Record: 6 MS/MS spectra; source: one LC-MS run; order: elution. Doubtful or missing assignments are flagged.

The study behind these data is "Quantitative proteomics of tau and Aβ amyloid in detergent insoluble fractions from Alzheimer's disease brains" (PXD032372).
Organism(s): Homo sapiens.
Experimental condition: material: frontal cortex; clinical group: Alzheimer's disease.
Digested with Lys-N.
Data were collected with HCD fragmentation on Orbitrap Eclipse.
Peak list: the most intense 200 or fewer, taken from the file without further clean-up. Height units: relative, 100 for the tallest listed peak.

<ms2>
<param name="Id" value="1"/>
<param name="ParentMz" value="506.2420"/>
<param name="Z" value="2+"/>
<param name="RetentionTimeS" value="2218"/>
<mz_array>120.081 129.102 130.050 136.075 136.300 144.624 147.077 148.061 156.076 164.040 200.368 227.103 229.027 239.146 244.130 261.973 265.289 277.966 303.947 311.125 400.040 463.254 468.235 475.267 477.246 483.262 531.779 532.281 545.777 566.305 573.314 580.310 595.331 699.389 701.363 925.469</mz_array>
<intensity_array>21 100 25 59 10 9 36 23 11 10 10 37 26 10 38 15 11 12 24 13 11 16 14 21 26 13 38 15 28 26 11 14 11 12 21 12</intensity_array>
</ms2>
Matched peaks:
ion	m/z
y1 +E	148.061
y2 +Y	311.125
b4	475.267
b6 +PE	701.363
y1-H2O	130.050
b2-H2O	239.146
Imm-F	120.081
Imm-Y	136.075
First choice: KQFAPEYE
Certainty: moderate

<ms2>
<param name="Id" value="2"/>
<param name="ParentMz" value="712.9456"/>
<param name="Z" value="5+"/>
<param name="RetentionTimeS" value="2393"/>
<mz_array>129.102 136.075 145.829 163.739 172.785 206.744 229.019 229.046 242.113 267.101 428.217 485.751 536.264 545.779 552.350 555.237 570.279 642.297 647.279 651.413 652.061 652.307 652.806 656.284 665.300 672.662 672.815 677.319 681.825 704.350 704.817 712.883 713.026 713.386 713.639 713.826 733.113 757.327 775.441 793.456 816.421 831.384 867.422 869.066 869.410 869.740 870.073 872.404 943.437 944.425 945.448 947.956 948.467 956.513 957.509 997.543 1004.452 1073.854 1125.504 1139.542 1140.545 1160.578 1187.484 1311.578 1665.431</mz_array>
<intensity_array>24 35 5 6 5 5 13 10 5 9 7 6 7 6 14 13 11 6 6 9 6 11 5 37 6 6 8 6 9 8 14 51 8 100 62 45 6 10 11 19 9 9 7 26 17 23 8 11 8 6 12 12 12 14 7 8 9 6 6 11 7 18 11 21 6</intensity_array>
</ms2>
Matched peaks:
ion	m/z
y9	943.437
y11 +PV	1139.542
y11^2	570.279
y18^2	947.956
y24^3	869.066
b5	552.350
b8 +PGS	793.456
b9 +Y	956.513
b8-H2O	775.441
int. PGS	242.113
Imm-Y	136.075
b9 iso1	957.509
y11 iso1	1140.545
First choice: KLNPVPGSYPTQSC[+57.0215]HPHLSPSHPVSQTQHASGQ
Certainty: weak

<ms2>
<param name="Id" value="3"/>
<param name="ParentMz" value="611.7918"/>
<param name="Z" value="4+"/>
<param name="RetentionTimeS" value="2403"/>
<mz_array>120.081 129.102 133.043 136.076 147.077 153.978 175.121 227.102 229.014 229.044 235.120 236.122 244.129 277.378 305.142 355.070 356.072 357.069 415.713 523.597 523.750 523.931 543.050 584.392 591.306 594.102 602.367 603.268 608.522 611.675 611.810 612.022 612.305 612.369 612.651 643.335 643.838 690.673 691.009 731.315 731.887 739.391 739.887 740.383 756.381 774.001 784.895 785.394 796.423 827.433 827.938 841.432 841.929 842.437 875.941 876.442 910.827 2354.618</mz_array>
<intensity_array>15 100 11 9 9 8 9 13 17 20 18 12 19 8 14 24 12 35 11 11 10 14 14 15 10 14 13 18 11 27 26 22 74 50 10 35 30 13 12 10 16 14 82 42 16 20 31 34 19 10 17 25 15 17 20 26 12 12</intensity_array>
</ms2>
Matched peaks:
ion	m/z
y5	603.268
b13^2	643.335
b15^2 +PE	756.381
b16^2 +G	784.895
b16^3	523.597
b17^2 +L	841.432
Imm-C(cam)	133.043
b16^3 iso1	523.931
b13^2 iso1	643.838
b16^2 iso1	785.394
b17^2 iso1	841.929
b17^2 iso2	842.437
First choice: KREGEGRGALSSGPEGLC[+57.0215]PEEQT
Certainty: weak

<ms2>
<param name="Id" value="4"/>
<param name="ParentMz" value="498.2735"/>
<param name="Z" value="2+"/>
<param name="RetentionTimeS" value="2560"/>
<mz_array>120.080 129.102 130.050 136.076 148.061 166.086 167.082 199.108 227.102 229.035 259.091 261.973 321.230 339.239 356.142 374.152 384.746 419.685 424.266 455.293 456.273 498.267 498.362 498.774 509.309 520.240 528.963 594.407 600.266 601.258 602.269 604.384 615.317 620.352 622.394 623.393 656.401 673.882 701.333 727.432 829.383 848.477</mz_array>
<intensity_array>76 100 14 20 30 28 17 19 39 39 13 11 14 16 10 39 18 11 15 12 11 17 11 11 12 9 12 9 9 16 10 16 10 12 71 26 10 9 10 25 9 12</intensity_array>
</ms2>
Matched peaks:
ion	m/z
y1 +E	148.061
y3 +PE	374.152
b3 +KPL	339.239
b6 +PSV	622.394
b8 +PE	848.477
y1-H2O	130.050
y2-H2O	259.091
y3-H2O	356.142
b3-H2O	321.230
b6-H2O	604.384
b6 iso1	623.393
First choice: KPLPSVPEE
Certainty: moderate

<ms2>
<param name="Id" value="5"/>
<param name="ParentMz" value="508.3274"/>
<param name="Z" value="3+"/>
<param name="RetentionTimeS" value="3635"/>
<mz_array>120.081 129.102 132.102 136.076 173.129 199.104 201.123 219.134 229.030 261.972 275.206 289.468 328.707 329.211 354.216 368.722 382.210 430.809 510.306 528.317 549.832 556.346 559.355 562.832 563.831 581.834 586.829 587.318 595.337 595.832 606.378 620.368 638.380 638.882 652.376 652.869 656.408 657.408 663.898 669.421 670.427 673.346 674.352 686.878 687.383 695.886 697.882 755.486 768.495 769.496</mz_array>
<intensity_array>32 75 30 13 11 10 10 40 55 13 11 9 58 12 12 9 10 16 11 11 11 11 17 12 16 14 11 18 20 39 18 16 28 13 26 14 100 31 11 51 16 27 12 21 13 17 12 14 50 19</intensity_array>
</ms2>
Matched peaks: none
First choice: none found

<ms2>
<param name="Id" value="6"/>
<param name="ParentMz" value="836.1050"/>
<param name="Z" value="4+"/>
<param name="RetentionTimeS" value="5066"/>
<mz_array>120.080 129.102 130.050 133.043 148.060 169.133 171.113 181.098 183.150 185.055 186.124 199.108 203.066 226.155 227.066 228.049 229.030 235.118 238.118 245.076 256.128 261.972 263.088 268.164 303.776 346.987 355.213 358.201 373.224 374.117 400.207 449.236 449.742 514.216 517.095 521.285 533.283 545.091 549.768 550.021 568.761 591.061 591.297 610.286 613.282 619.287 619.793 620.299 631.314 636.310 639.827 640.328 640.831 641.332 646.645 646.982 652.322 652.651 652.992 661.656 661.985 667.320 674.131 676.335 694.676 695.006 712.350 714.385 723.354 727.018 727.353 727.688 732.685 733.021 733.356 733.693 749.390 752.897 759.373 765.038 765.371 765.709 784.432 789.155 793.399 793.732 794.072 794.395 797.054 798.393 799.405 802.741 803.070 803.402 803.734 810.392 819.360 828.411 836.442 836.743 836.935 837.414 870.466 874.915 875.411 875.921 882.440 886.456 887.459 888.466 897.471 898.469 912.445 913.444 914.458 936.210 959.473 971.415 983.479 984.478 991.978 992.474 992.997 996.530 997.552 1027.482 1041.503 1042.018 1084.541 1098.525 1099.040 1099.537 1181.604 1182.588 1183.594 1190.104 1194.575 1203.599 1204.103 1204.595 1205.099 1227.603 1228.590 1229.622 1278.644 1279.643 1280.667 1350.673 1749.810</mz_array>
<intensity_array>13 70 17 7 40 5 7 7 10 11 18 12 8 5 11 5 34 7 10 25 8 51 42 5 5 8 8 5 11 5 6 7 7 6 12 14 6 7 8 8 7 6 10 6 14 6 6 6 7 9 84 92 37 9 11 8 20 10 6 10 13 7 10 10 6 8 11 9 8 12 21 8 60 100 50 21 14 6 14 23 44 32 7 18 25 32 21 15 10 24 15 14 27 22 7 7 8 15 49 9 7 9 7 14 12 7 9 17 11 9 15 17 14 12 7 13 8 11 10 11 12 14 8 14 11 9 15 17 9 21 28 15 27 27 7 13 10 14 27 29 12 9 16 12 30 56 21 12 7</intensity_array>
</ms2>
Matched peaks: none
First choice: no reliable match